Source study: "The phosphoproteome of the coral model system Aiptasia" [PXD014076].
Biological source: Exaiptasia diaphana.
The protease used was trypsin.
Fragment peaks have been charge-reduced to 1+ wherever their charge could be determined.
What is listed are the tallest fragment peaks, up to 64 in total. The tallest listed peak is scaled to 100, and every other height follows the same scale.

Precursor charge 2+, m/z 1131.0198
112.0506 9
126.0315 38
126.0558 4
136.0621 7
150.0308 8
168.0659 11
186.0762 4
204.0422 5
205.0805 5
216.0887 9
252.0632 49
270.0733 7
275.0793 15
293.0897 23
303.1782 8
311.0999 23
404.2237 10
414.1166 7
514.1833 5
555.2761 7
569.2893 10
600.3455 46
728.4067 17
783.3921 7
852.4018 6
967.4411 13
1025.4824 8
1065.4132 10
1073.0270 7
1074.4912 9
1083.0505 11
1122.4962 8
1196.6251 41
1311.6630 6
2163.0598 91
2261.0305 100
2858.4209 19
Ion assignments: y_3 +AGR at 303.18; y_4 +T at 404.22; y_6 +PV at 600.35; y_7 +Q at 728.41; y_11 at 1196.63; y_12 +D at 1311.66; y_19^2 at 1074.49; b_5 at 569.29; b_7 +VD at 783.39; b_9 +S[Phospho]D at 1065.41; y_19-H3PO4^2 at 1025.48; b_8-H3PO4 at 852.40; b_9-H3PO4 at 967.44; precursor-NH3^2 at 1122.50; precursor at 2261.03; internal PTQEV at 555.28
Hits:
* IPTQEVDS[Phospho]DPEEIQPVTAGR | very likely, 90%
Chemical formula: C92H150N25O39P
Monoisotopic mass: 2260.0260 Da
Mass error: -0.4 ppm
Intensity explained: 46%
Bonds covered: 9 of 19
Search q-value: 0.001
Order not shown by the fragments: P2-E5, V6-D7, P10-I13, P15-V16, A18-R20